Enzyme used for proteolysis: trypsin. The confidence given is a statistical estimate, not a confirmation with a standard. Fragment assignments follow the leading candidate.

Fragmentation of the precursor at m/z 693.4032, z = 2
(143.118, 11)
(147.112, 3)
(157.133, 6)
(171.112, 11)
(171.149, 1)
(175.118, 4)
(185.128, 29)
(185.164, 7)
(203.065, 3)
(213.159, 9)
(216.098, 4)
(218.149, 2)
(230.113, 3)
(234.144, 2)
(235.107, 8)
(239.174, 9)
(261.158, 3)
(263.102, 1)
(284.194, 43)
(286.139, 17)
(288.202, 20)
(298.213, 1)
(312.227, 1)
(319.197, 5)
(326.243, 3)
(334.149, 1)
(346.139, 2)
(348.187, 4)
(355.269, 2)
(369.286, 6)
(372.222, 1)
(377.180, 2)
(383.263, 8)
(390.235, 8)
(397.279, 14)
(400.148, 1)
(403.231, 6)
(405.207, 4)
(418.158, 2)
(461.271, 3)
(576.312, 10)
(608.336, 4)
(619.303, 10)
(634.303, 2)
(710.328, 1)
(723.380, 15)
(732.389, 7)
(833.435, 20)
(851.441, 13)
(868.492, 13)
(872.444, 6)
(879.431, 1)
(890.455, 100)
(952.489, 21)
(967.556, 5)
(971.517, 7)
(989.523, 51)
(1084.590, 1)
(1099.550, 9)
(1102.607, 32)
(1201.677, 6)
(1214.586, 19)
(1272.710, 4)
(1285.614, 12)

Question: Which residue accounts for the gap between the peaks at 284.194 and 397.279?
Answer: Gap: 113.085 | Match: leucine or isoleucine (L/I) | Residue mass: 113.084

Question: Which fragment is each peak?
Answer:
y1 +R 175.118
y2 +L 288.202
y3 +D 403.231
y5 +TD 619.303
y6 +I 732.389
y7 +T 833.435
y8 +G 890.455
y9 +V 989.523
y10 +L 1102.607
y11 +V 1201.677
y12 +A 1272.710
b2 +IA 185.128
b3 +V 284.194
b4 +L 397.279
y8-H2O 872.444
y9-H2O 971.517
y10-H2O 1084.590
a2 157.133
a4 369.286
int AV-CO 143.118
int AV 171.112
int VL-CO 185.164
int VL 213.159
int VLV 312.227
int AVLV 383.263

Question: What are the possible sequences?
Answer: IAVLVGTITDDLR, confident, 99%

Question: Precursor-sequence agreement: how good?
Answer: Error -0.5 ppm vs. calculated m/z 693.4036.

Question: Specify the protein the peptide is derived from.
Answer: Large ribosomal subunit protein eL18y (RPL18B, P42791), residues 78 to 90 (not unique: other genes encoding it, 4).

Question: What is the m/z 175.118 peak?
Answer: The signal at m/z 175.118 corresponds to y1, namely the last residue (R), charge 1+.

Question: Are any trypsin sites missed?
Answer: None.